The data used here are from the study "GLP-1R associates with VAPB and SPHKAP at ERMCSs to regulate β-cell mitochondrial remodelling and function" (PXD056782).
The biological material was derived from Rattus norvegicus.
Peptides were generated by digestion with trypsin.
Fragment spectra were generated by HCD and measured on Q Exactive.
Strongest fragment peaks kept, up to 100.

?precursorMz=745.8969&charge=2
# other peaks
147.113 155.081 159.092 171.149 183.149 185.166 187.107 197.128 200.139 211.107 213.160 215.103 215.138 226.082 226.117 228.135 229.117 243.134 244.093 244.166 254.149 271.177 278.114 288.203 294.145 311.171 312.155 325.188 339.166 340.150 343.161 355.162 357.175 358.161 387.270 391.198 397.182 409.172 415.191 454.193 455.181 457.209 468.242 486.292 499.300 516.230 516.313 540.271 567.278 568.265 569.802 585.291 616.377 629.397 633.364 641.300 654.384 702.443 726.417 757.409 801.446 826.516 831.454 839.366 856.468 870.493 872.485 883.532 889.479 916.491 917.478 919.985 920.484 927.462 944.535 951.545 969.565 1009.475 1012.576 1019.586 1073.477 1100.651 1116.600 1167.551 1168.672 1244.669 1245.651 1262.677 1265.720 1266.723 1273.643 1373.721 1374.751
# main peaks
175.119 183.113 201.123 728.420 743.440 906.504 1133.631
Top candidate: EVENLYNIEVLR
Estimated confidence: 99%
Calculated monoisotopic mass: 1489.7777 Da
Error: +1.1 ppm
Share of listed intensity explained: 58%
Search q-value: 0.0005
From protein: Borealin (Cdca8, Q6AXW0)
Residues: 49-60
Precursor neutral mass: 1489.779 Da
Annotation: [(906.504, "y_7"), (743.440, "y_6"), (201.123, "a_2"), (1133.631, "y_9"), (175.119, "y_1"), (1262.677, "y_10"), (1019.586, "y_8"), (516.313, "y_4"), (244.093, "int EN"), (211.107, "b_2-H2O"), (629.397, "y_5"), (229.117, "b_2"), (387.270, "y_3"), (567.278, "b_5-H2O"), (288.203, "y_2"), (340.150, "b_3-H2O"), (226.082, "int EN-H2O"), (454.193, "b_4-H2O"), (1245.651, "y_10-NH3"), (215.138, "int IE-CO"), (357.175, "int ENL"), (568.265, "b_5-NH3"), (726.417, "y_6-NH3"), (200.139, "int NL-CO"), (585.291, "b_5"), (339.166, "int ENL-H2O"), (228.135, "int NL"), (358.161, "b_3"), (455.181, "b_4-NH3"), (889.479, "y_7-NH3"), (391.198, "int NLY"), (343.161, "int VEN"), (1244.669, "y_10-H2O"), (278.114, "int YN"), (213.160, "int VL"), (185.166, "int VL-CO"), (243.134, "int IE"), (1116.600, "y_9-NH3"), (271.177, "y_2-NH3")]